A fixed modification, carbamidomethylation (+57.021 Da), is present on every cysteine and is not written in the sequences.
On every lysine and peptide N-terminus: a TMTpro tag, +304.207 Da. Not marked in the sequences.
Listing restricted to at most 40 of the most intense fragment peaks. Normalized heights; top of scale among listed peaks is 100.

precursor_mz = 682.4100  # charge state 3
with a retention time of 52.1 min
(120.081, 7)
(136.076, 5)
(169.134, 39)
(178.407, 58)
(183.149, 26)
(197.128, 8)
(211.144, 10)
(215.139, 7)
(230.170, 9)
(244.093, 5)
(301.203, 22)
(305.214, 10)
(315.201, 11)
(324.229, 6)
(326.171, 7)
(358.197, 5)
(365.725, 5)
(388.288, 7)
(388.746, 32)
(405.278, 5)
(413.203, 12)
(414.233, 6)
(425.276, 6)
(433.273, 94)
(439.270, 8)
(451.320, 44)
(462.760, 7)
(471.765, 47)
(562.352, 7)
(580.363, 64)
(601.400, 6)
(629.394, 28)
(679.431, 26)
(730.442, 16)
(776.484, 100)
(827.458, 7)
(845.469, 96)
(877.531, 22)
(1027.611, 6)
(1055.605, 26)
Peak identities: 451.320 is y1, 580.363 is y2, 679.431 is y3, 776.484 is y4, 388.746 is y4++, 877.531 is y5, 439.270 is y5++, 433.273 is b1, 629.394 is b3, 730.442 is b4, 845.469 is b5, 1055.605 is b7, 562.352 is y2-H2O, 827.458 is b5-H2O, 405.278 is a1, 601.400 is a3, 1027.611 is a7, 169.134 is int(PV-CO), 183.149 is int(PL-CO), 197.128 is int(PV), 211.144 is int(PL), 215.139 is int(LT), 324.229 is int(PLL), 326.171 is int(DPL), 413.203 is int(PVTD), 425.276 is int(PLLT), 305.214 is cleaved tag
Best candidate: QPVTDPLLTPVEK (near certain, 99%)
Modifications: only the fixed ones
Molecular formula: C81[13C]14H159N17[15N]4O27
Theoretical neutral mass: 2044.2065 Da
Protein match: U3 small nucleolar RNA-associated protein 14 homolog A (UTP14A, Q9BVJ6)
Location: 197-209
Species: Homo sapiens
Neutral mass: 2044.208 Da
Residues the ladder does not order: P2-V3, P6-L7

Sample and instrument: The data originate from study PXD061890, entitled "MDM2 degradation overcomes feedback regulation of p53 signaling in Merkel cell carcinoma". The sample is from Homo sapiens. Cleaved with trypsin. Mass spectrometer: Orbitrap Fusion Lumos. Fragmentation method: HCD.